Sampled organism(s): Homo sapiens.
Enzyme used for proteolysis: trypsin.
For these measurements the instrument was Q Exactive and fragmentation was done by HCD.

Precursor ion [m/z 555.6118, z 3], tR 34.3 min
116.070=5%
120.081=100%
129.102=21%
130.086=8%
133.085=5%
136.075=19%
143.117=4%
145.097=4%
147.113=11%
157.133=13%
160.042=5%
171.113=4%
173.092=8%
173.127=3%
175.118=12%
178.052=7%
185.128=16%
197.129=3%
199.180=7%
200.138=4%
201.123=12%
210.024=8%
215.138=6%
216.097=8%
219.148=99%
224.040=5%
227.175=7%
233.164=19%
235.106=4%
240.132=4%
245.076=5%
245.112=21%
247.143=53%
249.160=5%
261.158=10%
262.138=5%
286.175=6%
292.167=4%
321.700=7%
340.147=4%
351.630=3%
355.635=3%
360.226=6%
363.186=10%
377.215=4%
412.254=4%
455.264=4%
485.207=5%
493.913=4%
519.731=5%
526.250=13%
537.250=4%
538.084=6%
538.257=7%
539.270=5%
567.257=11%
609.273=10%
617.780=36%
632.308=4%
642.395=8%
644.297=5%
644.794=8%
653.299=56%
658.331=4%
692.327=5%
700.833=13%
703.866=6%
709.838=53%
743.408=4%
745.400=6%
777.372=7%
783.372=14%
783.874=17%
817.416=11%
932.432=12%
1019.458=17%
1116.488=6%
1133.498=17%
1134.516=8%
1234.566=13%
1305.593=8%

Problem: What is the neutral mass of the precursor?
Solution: Mass (neutral) 1663.814 Da, computed as (m/z − 1.00728) × 3.

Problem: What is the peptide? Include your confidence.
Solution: VFLATNSDYKYTDK, very high

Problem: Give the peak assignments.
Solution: 147.113: y1, 262.138: y2, 363.186: y3, 526.250: y4, 817.416: y6, 932.432: y7, 1019.458: y8, 1133.498: y9, 567.257: y9^2, 1234.566: y10, 617.780: y10^2, 1305.593: y11, 653.299: y11^2, 709.838: y12^2, 783.372: y13^2, 247.143: b2, 360.226: b3, 129.102: y1-H2O, 130.086: y1-NH3, 245.112: y2-NH3, 173.092: y3-H2O^2, 1116.488: y9-NH3, 609.273: y10-NH3^2, 644.297: y11-H2O^2, 644.794: y11-NH3^2, 700.833: y12-H2O^2, 219.148: a2, 157.133: int(LA-CO), 185.128: int(LA), 216.097: int(TN), 233.164: int(FL-CO), 261.158: int(FL), 286.175: int(LAT), 292.167: int(YK), 120.081: F immonium, 136.075: Y immonium, 783.874: y13^2 isotope